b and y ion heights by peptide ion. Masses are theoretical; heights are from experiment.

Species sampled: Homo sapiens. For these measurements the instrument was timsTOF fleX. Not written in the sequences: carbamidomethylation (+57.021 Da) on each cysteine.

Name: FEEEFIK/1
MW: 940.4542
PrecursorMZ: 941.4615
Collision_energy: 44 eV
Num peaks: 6
406.1609 100 b3
407.2653 71 y3
535.2035 71 b4
665.3505 49 y5
682.2719 67 b5
795.3560 71 b6

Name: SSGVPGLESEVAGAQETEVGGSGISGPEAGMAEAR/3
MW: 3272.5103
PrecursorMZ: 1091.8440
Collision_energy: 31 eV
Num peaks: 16
246.1561 61 y2
331.1612 74 b4
375.1987 83 y3
598.3195 47 b7
634.2977 74 y6
666.8143 59 y14++
727.3621 52 b8
931.4302 31 y9
988.4517 26 y10
1042.5051 32 b11
1075.4836 100 y11
1080.9950 79 y23++
1113.5422 40 b12
1116.5135 8 y24++
1241.6008 44 b14
1389.6427 38 y15

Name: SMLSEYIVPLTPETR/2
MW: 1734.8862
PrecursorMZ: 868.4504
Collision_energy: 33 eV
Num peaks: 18
276.1666 7 y2
332.1638 15 b3
419.1959 26 b4
502.2620 40 y4
548.2385 29 b5
603.3097 23 y5
711.3018 33 b6
716.3937 30 y6
813.4465 100 y7
824.3859 33 b7
912.5149 48 y8
923.4543 42 b8
1025.5990 15 y9
1133.5911 9 b10
1188.6624 19 y10
1234.6388 18 b11
1331.6915 12 b12
1404.7369 12 y12

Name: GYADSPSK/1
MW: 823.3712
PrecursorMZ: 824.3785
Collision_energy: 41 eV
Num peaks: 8
331.1976 78 y3
407.1561 60 b4
418.2296 100 y4
494.1881 26 b5
533.2566 30 y5
604.2937 76 y6
678.2729 18 b7
767.3570 16 y7

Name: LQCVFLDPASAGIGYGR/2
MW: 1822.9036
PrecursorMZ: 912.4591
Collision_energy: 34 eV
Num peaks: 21
232.1404 73 y2
242.1499 77 b2
402.1806 8 b3
452.2252 57 y4
501.2490 100 b4
565.3093 49 y5
622.3307 43 y6
648.3174 58 b5
693.3679 50 y7
761.4015 45 b6
780.3999 40 y8
876.4284 43 b7
948.4897 90 y10
1044.5183 76 b9
1063.5167 30 y11
1131.5503 52 b10
1176.6007 49 y12
1259.6089 51 b12
1323.6692 23 y13
1422.7375 27 y14
1582.7682 35 y15

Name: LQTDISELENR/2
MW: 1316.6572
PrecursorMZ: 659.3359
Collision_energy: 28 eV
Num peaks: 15
242.1499 46 b2
289.1619 55 y2
343.1976 43 b3
418.2045 20 y3
458.2245 55 b4
531.2885 29 y4
571.3086 75 b5
660.3311 59 y5
747.3632 53 y6
787.3832 20 b7
860.4472 46 y7
900.4673 35 b8
975.4742 23 y8
1029.5099 32 b9
1076.5219 100 y9

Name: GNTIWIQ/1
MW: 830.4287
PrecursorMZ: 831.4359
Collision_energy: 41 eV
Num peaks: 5
273.1194 52 b3
386.2034 60 b4
446.2398 100 y3
572.2827 74 b5
685.3668 37 b6

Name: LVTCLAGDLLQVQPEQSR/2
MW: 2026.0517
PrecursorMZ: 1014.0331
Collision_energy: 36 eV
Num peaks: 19
262.1510 26 y2
390.2096 53 y3
519.2521 26 y4
587.3221 21 b5
616.3049 97 y5
658.3593 100 b6
744.3635 39 y6
830.4077 33 b8
843.4319 37 y7
943.4918 21 b9
971.4905 47 y8
1056.5758 6 b10
1084.5746 22 y9
1184.6344 29 b11
1197.6586 12 y10
1283.7028 34 b12
1369.7070 23 y12
1411.7614 22 b13
1440.7441 26 y13

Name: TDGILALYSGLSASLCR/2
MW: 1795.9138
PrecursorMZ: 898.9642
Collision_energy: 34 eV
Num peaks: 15
335.1496 44 y2
500.2715 100 b5
535.2657 53 y4
571.3086 67 b6
684.3926 38 b7
847.4560 8 b8
863.4404 33 y8
950.4724 31 y9
991.5095 21 b10
1104.5935 60 b11
1113.5358 7 y10
1191.6256 8 b12
1226.6198 21 y11
1297.6569 17 y12
1410.7410 22 y13

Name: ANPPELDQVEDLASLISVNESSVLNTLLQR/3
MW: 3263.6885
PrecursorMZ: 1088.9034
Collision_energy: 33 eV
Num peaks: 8
303.1775 41 y2
416.2616 100 y3
529.3456 52 y4
744.4363 8 y6
857.5203 67 y7
865.4050 15 b8
937.0231 39 y17++
1130.6528 11 y10

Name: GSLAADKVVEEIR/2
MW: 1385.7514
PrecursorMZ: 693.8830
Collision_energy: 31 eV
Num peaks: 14
288.2030 57 y2
417.2456 35 y3
546.2882 100 y4
643.3409 38 b7
645.3566 15 y5
742.4094 59 b8
744.4250 51 y6
841.4778 24 b9
872.5200 37 y7
970.5204 18 b10
987.5469 33 y8
1058.5841 35 y9
1099.5630 19 b11
1129.6212 63 y10

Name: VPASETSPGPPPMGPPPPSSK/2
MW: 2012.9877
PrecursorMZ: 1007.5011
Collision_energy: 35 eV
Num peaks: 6
672.3199 100 b7
766.4094 16 y8
769.3727 53 b8
1248.5929 49 b13
1342.6824 68 y14
1499.7198 42 b16